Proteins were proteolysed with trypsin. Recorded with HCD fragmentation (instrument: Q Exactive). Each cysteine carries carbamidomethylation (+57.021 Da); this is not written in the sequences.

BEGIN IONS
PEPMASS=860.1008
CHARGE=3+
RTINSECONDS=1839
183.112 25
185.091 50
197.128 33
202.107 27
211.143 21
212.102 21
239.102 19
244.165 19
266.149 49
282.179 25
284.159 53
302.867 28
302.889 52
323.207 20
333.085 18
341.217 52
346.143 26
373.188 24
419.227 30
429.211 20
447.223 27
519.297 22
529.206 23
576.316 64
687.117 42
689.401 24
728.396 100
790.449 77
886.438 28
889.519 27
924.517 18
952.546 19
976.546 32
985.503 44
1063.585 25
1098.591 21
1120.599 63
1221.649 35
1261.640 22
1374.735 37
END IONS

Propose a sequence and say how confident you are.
{"PSVYPLAPVCGDTTGSSVTLGCLVK": "99%"}

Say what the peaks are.
mz,ion
185.091,b2
197.128,internal PV
211.143,internal PL
266.149,b3-H2O
282.179,internal PLA
284.159,b3
333.085,internal CGD
373.188,internal CLV
419.227,a4
429.211,b4-H2O
447.223,b4
519.297,y4
529.206,internal PVCGD
576.316,y5
689.401,y6
728.396,b7
790.449,y7
889.519,y8
924.517,b9
976.546,y9
1063.585,y10
1120.599,y11
1221.649,y12

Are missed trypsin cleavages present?
It has none.

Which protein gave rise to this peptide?
Immunoglobulin heavy constant gamma 2A (Ighg2a, P01865), residues 5 to 29; the same sequence is also encoded elsewhere (other genes: 6).